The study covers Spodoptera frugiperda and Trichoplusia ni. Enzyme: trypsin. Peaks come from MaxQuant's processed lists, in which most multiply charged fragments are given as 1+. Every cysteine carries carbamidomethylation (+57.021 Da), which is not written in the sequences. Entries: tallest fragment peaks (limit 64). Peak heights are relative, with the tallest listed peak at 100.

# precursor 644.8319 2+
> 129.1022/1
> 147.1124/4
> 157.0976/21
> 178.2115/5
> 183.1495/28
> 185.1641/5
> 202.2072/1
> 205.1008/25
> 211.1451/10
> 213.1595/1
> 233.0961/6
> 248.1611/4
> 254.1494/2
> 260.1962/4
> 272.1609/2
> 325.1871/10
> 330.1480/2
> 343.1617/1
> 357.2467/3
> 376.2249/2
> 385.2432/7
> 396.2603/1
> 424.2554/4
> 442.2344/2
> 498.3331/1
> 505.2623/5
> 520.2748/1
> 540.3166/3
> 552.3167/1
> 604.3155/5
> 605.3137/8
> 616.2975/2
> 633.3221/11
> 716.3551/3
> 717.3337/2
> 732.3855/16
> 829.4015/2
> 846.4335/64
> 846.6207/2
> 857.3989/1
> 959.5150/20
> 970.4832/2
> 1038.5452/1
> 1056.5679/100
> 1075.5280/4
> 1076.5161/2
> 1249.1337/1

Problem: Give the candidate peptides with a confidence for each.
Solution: TMPINVQEQTK
Confidence: confident
Lower-ranked matches: nothing close

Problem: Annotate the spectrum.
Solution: {"129.1022": "y1-H2O", "147.1124": "y1", "183.1495": "int PI-CO", "205.1008": "a2", "211.1451": "int PI", "233.0961": "b2", "248.1611": "y2", "325.1871": "int PIN", "330.1480": "b3", "376.2249": "y3", "424.2554": "int PINV", "505.2623": "y4", "520.2748": "y9-NH3^2+", "552.3167": "int PINVQ", "616.2975": "y5-NH3", "633.3221": "y5", "732.3855": "y6", "829.4015": "y7-NH3", "846.4335": "y7", "959.5150": "y8", "1056.5679": "y9"}

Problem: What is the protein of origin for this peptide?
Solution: Exocyst complex component 2 (LOC118262775, A0A9R0DUR2, Spodoptera frugiperda), residues 340 to 350; it is shared, with other genes numbering 3.

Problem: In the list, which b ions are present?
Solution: b2 and b3.

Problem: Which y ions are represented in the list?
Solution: y1, y2, y3, y4, y5, y6, y7, y8 and y9.

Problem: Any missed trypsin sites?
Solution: No missed sites.